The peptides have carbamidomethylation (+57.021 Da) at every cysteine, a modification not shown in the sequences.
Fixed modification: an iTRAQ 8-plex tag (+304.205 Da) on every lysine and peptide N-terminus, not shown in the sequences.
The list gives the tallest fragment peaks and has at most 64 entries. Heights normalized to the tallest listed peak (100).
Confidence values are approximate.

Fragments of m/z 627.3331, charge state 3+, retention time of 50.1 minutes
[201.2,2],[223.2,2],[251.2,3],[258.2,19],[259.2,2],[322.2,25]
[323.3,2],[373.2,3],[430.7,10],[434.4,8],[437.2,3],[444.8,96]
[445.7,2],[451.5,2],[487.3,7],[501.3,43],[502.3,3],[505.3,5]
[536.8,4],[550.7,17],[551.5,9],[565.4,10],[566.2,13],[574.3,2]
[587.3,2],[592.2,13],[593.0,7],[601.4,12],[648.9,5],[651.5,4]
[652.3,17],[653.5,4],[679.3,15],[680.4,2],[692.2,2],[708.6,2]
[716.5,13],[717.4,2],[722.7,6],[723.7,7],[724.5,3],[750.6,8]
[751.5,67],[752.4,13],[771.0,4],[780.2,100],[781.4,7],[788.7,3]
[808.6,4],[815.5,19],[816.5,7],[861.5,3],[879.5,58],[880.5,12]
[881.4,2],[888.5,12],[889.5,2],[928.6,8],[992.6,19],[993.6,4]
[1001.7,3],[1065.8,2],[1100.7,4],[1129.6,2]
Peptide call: EAFVHIVTLEDM[Oxidation]R
Chance of being right: 0.99
Chemical formula: C76[13C]7H134N21[15N]O25S | Calculated mass: 1878.9816 Da | Precursor error: -2.2 ppm | Backbone bonds with an ion: 11 of 12 | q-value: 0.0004 | Source protein: RNA-binding protein 12 (Rbm12, A0A9K3Y8G9) | Location: 613-625 | Observed mass: 1878.977 Da | Order not shown by the fragments: M12-R13
Assignments:
[201.2,2] = unknown,[223.2,2] = unknown,[251.2,3] = unknown,[258.2,19] = unknown,[259.2,2] = unknown,[322.2,25] = y2+
[323.3,2] = unknown,[373.2,3] = unknown,[430.7,10] = unknown,[434.4,8] = b1+,[437.2,3] = y3+,[444.8,96] = b5++
[445.7,2] = unknown,[451.5,2] = unknown,[487.3,7] = b2-H2O+,[501.3,43] = b6++,[502.3,3] = unknown,[505.3,5] = b2+
[536.8,4] = unknown,[550.7,17] = b7++,[551.5,9] = unknown,[565.4,10] = y9++,[566.2,13] = y4+,[574.3,2] = unknown
[587.3,2] = unknown,[592.2,13] = unknown,[593.0,7] = unknown,[601.4,12] = b8++,[648.9,5] = b9-H2O++,[651.5,4] = unknown
[652.3,17] = b3+,[653.5,4] = b3+ 13C,[679.3,15] = y5+,[680.4,2] = y5+ 13C,[692.2,2] = unknown,[708.6,2] = unknown
[716.5,13] = unknown,[717.4,2] = unknown,[722.7,6] = unknown,[723.7,7] = unknown,[724.5,3] = unknown,[750.6,8] = unknown
[751.5,67] = b4+,[752.4,13] = b4+ 13C,[771.0,4] = b11-H2O++,[780.2,100] = b11++,[781.4,7] = unknown,[788.7,3] = unknown
[808.6,4] = unknown,[815.5,19] = unknown,[816.5,7] = unknown,[861.5,3] = unknown,[879.5,58] = y7+,[880.5,12] = y7+ 13C
[881.4,2] = unknown,[888.5,12] = b5+,[889.5,2] = b5+ 13C,[928.6,8] = unknown,[992.6,19] = y8+,[993.6,4] = y8+ 13C
[1001.7,3] = b6+,[1065.8,2] = unknown,[1100.7,4] = b7+,[1129.6,2] = y9+

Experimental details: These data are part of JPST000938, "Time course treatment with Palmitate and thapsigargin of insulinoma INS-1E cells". This sample is of Rattus rattus origin. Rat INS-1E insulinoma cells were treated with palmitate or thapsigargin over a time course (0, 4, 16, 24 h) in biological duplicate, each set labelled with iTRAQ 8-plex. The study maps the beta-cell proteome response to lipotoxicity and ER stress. Experimental condition: material: INS-1E insulinoma cells; strain: INS-1E. The sample was digested using trypsin. MS/MS on LTQ Orbitrap Velos, fragmentation by CID. Fragments were measured at unit resolution, so match them within 0.5 m/z.